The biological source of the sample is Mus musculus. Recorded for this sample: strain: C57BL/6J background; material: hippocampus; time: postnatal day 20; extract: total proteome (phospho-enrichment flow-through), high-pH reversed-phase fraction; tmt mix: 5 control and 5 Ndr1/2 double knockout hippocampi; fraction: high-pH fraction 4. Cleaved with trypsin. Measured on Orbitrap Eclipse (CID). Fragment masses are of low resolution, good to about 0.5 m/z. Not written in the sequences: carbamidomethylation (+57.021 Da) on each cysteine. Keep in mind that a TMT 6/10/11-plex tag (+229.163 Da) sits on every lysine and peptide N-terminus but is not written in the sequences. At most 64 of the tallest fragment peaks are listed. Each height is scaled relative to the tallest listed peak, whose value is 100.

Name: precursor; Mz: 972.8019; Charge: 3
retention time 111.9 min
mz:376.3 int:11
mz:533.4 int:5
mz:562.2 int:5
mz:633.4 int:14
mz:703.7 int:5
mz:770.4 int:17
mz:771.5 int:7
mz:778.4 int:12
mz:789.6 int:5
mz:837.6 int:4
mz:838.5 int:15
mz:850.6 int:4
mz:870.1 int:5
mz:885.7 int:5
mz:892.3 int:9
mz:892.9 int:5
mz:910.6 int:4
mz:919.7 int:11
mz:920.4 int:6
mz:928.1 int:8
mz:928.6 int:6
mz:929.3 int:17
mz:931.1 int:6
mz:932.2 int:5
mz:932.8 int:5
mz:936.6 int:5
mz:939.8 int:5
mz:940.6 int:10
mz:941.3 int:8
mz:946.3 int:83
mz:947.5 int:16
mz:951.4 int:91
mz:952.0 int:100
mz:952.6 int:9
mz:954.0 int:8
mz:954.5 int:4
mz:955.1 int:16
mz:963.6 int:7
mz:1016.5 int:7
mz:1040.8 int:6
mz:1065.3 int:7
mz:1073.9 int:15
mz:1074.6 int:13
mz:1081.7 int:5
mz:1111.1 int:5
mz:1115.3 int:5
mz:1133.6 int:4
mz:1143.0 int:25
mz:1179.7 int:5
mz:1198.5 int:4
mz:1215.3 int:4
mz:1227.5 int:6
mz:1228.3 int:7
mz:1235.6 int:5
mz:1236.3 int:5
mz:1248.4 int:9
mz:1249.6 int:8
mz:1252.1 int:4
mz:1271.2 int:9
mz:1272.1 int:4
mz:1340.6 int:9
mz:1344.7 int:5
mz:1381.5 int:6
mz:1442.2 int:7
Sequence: YEEYDNAIITMM(+15.99)NHPTDAWK
Posterior probability: 80%
Next best: YEEYDNAIITM(+15.99)MNHPTDAWK [20%]
Localization is not certain.
Measured neutral mass: 2915.384 Da
Peak annotations (top candidate): 376.3 is y1, 562.2 is y2, 633.4 is y3, 892.9 is y13-H2O²⁺, 929.3 is b5, 946.3 is y6, 1143.0 is b17²⁺, 1227.5 is b8, 1271.2 is b19²⁺, 1340.6 is b9, 1344.7 is y9